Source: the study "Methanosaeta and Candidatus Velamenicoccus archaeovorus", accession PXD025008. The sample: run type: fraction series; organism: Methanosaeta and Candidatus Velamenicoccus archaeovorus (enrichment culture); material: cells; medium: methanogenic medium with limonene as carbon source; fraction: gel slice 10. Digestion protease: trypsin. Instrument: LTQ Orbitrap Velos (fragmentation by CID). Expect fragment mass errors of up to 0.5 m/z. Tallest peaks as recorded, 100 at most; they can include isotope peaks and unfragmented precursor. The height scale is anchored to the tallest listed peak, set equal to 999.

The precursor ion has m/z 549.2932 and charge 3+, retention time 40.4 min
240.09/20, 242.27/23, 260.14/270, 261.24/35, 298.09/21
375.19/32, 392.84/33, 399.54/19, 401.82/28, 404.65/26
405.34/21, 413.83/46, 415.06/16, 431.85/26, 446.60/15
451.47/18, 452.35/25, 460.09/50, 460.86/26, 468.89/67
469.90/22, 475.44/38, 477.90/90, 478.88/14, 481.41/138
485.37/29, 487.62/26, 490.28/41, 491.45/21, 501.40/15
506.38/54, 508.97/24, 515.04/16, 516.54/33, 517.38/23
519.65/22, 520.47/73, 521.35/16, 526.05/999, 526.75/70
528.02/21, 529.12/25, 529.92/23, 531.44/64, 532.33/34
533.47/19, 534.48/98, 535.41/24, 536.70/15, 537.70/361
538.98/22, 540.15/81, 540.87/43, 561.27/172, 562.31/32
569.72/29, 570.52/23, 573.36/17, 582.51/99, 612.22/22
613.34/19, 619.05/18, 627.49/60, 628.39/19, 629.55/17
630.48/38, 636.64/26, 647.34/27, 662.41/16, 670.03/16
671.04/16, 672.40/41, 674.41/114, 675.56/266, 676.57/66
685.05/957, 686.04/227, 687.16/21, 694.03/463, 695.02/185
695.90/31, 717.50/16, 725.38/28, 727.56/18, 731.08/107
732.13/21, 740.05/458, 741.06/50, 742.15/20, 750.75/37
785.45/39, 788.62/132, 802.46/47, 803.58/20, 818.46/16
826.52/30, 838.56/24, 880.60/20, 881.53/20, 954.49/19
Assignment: EKEKDLTQLADDIK, probability 0.99
Molecular formula: C70H120N18O27
Calculated mass: 1644.8570 Da
Mass error: +0.4 ppm
Matched intensity: 31%
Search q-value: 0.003
Neutral mass: 1644.858 Da
Peak identities:
  260.14 y2 +IK
  375.19 y3 +D
  490.28 y4 +D
  561.27 y5 +A
  674.41 y6 +L
  802.46 y7 +Q
  694.03 b12^2
  477.90 b8-18^2
  534.48 b9-18^2
  685.05 b12-18^2
  562.31 y5 M+1
  803.58 y7 M+1